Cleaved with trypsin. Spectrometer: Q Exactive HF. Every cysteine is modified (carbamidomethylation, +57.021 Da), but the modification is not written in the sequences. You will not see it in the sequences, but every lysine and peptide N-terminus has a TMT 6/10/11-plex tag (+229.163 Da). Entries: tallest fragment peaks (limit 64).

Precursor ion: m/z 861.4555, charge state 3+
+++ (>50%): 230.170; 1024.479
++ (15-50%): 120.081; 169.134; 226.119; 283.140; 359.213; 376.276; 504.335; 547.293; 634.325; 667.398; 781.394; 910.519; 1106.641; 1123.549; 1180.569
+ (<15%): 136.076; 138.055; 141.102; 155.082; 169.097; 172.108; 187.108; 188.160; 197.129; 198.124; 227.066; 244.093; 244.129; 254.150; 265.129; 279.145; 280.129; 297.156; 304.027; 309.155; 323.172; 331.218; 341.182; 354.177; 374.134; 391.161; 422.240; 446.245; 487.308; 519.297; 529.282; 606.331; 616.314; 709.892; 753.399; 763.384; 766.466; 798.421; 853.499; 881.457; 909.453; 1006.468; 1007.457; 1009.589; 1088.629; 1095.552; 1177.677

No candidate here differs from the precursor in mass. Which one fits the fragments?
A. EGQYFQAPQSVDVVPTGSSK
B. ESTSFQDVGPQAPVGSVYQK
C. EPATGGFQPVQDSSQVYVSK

B, sequence ESTSFQDVGPQAPVGSVYQK. b and y ion matches: 2 for A, 18 for B and 2 for C.

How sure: 99%
Ions assigned: {"376.276": "y1", "504.335": "y2", "667.398": "y3", "766.466": "y4", "853.499": "y5", "910.519": "y6", "1009.589": "y7", "1106.641": "y8", "1177.677": "y9", "359.213": "b1", "446.245": "b2", "547.293": "b3", "634.325": "b4", "781.394": "b5", "909.453": "b6", "1024.479": "b7", "1123.549": "b8", "1180.569": "b9", "487.308": "y2-17", "1088.629": "y8-18", "529.282": "b3-18", "616.314": "b4-18", "763.384": "b5-18", "1006.468": "b7-18", "1007.457": "b7-17", "331.218": "a1", "519.297": "a3", "606.331": "a4", "753.399": "a5", "881.457": "a6", "1095.552": "a8", "141.102": "int AP-28", "155.082": "int GP", "169.097": "int AP", "169.134": "int PV-28", "187.108": "int SV", "197.129": "int PV", "198.124": "int PQ-28", "226.119": "int PQ", "244.093": "int QD", "244.129": "int VGS", "254.150": "int VGP", "283.140": "int GPQ", "297.156": "int PQA", "341.182": "int PVGS", "354.177": "int GPQA", "391.161": "int FQD", "120.081": "immonium F", "136.076": "immonium Y", "230.170": "tag ion"}